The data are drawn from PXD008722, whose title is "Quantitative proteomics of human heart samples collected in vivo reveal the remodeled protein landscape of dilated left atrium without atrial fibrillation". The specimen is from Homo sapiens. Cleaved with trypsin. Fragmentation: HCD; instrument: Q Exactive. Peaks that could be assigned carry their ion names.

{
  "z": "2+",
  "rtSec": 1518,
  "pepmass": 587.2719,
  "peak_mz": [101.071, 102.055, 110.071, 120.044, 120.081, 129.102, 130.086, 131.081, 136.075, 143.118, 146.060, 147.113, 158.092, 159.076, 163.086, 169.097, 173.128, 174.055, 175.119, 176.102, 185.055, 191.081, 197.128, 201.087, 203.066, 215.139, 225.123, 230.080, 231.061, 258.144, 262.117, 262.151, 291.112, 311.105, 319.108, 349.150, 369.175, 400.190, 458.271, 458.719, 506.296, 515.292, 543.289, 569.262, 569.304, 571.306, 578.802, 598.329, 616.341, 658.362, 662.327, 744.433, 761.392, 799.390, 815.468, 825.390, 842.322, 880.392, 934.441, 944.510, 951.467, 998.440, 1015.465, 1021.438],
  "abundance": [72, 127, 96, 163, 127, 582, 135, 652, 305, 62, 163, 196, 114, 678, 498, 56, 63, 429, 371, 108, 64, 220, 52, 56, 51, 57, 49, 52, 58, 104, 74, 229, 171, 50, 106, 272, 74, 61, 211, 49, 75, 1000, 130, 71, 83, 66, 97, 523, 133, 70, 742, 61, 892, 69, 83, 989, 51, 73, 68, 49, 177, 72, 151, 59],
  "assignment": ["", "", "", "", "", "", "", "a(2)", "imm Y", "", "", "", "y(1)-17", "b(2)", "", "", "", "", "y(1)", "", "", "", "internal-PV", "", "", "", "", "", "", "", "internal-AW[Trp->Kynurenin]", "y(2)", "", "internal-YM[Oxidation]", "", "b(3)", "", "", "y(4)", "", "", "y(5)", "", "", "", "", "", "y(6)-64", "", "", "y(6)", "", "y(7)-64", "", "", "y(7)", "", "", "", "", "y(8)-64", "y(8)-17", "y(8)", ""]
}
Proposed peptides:
1. SAW[Trp->Kynurenin]YM[Oxidation]GPVSR	90%
Calculated mass: 1172.5284 Da; Mass error: +0.7 ppm; Intensity explained: 59%; Backbone bonds with an ion: 7 of 9; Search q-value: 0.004; Protein: Crk-like protein (CRKL, P46109); Residues: 12-21; Neutral mass: 1172.529 Da; Stretches of unproven order: S1-A2, P7-V8